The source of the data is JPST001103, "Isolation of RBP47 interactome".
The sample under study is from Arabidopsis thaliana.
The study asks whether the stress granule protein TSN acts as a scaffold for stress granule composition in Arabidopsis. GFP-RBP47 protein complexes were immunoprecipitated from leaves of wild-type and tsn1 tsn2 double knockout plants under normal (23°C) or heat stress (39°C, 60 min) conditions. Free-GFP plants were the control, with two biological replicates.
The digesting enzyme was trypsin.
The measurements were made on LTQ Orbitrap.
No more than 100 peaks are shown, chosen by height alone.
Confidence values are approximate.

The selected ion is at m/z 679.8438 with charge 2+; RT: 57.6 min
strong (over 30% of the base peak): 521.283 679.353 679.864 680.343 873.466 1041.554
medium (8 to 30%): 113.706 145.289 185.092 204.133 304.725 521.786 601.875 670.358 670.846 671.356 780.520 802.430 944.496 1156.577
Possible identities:
  TTDPAAVQELEGK [secure]
Modifications: none | Molecular formula: C57H95N15O23 | Error: +0.4 ppm | Matched intensity: 52% | Cleavages seen: 6 of 12 | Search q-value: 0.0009 | Specificity: one end was not made by the enzyme
What each peak is: 1041.55 y10; 521.28 y10++; 873.47 y8; 670.85 prec-H2O++; 802.43 y7; 944.50 y9; 521.79 y10++ iso1; 185.09 b2-H2O; 1156.58 y11; 204.13 y2